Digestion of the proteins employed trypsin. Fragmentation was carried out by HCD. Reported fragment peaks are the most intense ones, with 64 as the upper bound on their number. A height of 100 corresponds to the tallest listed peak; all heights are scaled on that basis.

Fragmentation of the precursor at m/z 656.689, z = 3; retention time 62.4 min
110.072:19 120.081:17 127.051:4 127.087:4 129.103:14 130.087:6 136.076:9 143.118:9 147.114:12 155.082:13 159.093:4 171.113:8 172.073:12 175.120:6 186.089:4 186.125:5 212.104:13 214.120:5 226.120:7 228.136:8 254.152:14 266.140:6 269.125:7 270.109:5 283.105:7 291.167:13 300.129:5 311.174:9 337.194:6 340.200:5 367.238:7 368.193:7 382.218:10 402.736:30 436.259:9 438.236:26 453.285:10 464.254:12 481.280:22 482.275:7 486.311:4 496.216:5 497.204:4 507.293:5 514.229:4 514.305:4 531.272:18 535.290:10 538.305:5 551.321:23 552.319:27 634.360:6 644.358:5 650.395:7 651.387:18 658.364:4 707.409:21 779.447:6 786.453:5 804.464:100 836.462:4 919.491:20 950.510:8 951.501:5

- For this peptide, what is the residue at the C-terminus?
  Lysine (K).

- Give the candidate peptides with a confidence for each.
  LGPNVAVQGNVDPGVLFGSK
How sure: 99%

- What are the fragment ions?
  804.464 = y8 | 402.736 = y8++ | 552.319 = b6 | 438.236 = y4 | 551.321 = y5 | 481.280 = b5 | 707.409 = y7 | 919.491 = y9 | 651.387 = b7 | 120.081 = imm. F | 254.152 = internal PGV | 129.103 = y1-H2O | 212.104 = internal PN | 155.082 = internal GP | 291.167 = y3 | 172.073 = internal GN | 147.114 = y1 | 464.254 = b5-NH3 | 453.285 = a5 | 535.290 = b6-NH3 | 311.174 = internal PNV | 143.118 = a2 | 171.113 = b2 | 950.510 = b10 | 228.136 = internal VQ | 650.395 = y6 | 368.193 = internal GPNV | 269.125 = internal GPN | 367.238 = internal PGVL | 634.360 = b7-NH3 | 130.087 = y1-NH3 | 779.447 = b8 | 270.109 = internal DPG | 214.120 = internal NV | 186.125 = internal NV-CO | 786.453 = y8-H2O | 127.087 = internal GP-CO | 836.462 = b9 | 514.305 = internal PGVLF | 186.089 = internal QG

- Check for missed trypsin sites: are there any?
  No, none.

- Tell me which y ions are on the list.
  y1, y3, y4, y5, y6, y7, y8 and y9.

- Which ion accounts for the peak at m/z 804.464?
  At m/z 804.464: y8, corresponding to the last 8 residues (PGVLFGSK), charge 1+.

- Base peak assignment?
  m/z 804.464 = y8; the last 8 residues (PGVLFGSK), charge 1+.